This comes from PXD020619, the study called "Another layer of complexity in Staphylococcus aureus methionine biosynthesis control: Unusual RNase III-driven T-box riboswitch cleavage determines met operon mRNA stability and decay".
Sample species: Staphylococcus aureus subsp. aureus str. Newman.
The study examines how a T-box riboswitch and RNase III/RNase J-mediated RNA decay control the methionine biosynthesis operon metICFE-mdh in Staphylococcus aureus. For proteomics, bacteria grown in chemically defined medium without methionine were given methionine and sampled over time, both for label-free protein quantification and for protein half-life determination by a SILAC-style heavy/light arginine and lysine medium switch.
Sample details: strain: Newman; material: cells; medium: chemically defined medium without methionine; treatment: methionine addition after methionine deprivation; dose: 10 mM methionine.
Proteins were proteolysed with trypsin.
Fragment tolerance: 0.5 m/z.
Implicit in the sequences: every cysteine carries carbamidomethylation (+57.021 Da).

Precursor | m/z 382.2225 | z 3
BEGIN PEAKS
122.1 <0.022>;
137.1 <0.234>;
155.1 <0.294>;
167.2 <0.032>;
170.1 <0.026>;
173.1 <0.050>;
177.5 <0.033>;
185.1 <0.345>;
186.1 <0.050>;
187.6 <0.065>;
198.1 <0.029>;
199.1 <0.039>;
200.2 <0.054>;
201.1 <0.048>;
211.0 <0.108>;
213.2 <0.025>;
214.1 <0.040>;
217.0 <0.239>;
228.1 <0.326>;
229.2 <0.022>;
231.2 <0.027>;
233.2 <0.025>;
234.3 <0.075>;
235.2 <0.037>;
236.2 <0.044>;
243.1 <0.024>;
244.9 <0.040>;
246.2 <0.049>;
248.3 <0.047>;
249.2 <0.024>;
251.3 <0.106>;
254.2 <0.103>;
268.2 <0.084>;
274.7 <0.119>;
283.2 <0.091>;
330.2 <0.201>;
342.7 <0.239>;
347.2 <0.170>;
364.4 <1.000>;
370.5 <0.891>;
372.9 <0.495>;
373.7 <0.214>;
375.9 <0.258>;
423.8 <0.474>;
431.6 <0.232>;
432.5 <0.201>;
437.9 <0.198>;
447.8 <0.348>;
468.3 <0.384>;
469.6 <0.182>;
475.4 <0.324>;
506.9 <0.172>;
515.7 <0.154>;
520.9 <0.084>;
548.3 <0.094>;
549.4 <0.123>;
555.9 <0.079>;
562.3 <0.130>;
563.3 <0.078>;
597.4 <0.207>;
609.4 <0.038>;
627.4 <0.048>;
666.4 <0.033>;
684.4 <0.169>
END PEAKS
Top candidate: NK(+8)PLSEDVVK(+8)
Probability: 0.99
PTMs: a heavy SILAC label on K2 and a heavy SILAC label on K10 | Formula: C37[13C]12H85N9[15N]4O17 | Calculated mass: 1143.6470 Da | Mass error: -1.2 ppm | Matched intensity: 27% | Backbone bonds with an ion: 7 of 9 | From protein: NADPH-dependent oxidoreductase (nfrA, Q99WJ6) | Residues: 20-29
Annotated peaks:
155.1: y1
254.2: y2
468.3: y4
597.4: y5
684.4: y6
342.7: y6^2
447.8: y8^2
515.7: y9^2
251.3: b2
548.3: b5
274.7: b5^2
137.1: y1-H2O
236.2: y2-H2O
233.2: b2-H2O
330.2: b3-H2O or b6-H2O^2